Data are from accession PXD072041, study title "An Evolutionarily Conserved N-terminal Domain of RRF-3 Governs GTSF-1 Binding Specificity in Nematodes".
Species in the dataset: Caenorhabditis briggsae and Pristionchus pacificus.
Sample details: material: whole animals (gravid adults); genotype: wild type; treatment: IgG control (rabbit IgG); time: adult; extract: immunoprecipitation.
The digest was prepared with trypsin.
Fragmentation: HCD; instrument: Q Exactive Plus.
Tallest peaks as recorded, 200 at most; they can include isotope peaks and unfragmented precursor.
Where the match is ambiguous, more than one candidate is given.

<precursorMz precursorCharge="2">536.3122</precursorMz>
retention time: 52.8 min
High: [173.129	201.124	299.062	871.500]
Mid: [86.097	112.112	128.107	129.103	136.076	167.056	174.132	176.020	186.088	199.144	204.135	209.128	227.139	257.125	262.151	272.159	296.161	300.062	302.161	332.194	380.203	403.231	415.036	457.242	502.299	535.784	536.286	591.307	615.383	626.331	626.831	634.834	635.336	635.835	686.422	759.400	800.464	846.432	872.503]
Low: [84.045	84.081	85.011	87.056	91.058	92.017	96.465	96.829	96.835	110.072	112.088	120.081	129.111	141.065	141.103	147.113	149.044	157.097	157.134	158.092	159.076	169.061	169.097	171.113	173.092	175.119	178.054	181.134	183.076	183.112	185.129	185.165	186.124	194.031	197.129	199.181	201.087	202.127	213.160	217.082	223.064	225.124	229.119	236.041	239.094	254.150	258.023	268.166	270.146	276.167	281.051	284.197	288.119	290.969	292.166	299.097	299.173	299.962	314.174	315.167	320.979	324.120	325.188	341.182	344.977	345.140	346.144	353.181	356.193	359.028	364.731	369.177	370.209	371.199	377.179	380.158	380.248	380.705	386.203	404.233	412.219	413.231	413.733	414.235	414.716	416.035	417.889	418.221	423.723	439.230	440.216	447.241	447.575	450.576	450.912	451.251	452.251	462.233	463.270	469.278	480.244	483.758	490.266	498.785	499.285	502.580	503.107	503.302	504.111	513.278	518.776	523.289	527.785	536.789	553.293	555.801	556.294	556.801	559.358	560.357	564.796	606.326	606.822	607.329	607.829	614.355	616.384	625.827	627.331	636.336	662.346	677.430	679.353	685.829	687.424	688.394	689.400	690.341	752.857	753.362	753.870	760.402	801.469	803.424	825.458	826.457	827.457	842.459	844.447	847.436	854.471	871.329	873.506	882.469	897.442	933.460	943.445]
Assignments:
147.113  y(1)
204.135  y(2)
332.194  y(3)
403.231  y(4)
502.299  y(5)
615.383  y(6)
686.422  y(7)
800.464  y(8)
871.500  y(9)
201.124  b(2)
272.159  b(3)
386.203  b(4)
457.242  b(5)
129.103  y(1)-H2O
186.124  y(2)-H2O
315.167  y(3)-NH3
854.471  y(9)-NH3
183.112  b(2)-H2O
254.150  b(3)-H2O
369.177  b(4)-NH3
439.230  b(5)-H2O
440.216  b(5)-NH3
553.293  b(6)-NH3
173.129  a(2)
157.134  int. IA-CO
158.092  int. AN-CO
171.113  int. VA
185.129  int. IA
185.165  int. IV-CO
186.088  int. AN
213.160  int. IV
257.125  int. ANA
284.197  int. AIV
299.173  int. IAN
356.193  int. VAQG
370.209  int. IANA
84.045  Imm-Q-NH3
84.081  Imm-K-NH3
86.097  Imm-L/I
87.056  Imm-N
174.132  a(2) 13C
202.127  b(2) 13C
404.233  y(4) 13C
503.302  y(5) 13C
616.384  y(6) 13C
687.424  y(7) 13C
801.469  y(8) 13C
872.503  y(9) 13C
873.506  y(9) 13C2
Top candidate: SIANAIVAQGK
Confidence in the match: 0.99
Could also be: n/a
Modifications: none
Molecular formula: C46H82N14O15
Monoisotopic mass: 1070.6084 Da
Share of listed intensity explained: 41%
Order not shown by the fragments: S1-I2